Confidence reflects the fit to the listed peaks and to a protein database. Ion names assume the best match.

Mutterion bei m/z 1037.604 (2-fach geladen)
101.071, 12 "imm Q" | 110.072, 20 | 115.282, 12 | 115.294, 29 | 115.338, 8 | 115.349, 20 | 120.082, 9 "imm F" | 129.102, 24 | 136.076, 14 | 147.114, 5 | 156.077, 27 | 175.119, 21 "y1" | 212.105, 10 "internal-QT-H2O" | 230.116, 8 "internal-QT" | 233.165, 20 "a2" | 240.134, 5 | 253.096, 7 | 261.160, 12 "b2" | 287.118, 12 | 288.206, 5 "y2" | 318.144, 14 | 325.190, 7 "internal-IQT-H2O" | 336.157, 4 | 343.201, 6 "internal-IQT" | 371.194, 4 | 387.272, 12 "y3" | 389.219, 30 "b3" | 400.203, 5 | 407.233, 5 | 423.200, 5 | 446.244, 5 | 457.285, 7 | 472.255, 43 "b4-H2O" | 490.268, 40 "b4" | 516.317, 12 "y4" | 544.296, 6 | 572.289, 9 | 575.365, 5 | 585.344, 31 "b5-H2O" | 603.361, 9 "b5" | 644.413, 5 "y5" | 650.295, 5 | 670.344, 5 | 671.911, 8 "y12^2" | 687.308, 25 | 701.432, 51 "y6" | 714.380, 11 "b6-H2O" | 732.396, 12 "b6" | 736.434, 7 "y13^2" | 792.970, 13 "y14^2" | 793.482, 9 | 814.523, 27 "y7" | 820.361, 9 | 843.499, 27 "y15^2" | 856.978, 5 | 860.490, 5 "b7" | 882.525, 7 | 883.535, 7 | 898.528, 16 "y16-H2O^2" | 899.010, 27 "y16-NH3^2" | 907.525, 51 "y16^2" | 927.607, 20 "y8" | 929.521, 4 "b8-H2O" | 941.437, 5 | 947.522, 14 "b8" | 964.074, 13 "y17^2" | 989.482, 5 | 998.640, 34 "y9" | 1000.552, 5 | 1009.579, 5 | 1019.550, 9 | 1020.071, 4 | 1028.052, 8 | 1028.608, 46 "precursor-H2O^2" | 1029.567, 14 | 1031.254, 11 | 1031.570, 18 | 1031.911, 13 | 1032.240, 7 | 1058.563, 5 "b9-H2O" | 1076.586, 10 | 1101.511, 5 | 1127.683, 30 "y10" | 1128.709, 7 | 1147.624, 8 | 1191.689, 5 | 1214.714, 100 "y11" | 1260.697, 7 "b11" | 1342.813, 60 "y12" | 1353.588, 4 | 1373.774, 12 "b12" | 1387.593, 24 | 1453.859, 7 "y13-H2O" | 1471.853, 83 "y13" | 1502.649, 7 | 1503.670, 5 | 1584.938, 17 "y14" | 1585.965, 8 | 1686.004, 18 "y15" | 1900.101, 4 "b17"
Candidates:
#1 FIQTIEKSEALIGKEVLR 99%
Modified residues: none; Elemental formula: C94H160N24O28; Monoisotopic mass: 2073.1834 Da; Intensity explained: 67%; Bond coverage: 17 of 17; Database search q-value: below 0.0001; From protein: DUF2193 domain-containing protein (MMP0961, Q6LYM9); Residues: 112-129

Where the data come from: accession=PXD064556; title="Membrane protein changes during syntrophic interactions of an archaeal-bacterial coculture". Species in the dataset: Nitratidesulfovibrio vulgaris str. Hildenborough and Methanococcus maripaludis S2. The digesting enzyme was trypsin. Spectra were acquired by HCD fragmentation; the instrument was Orbitrap Exploris 480.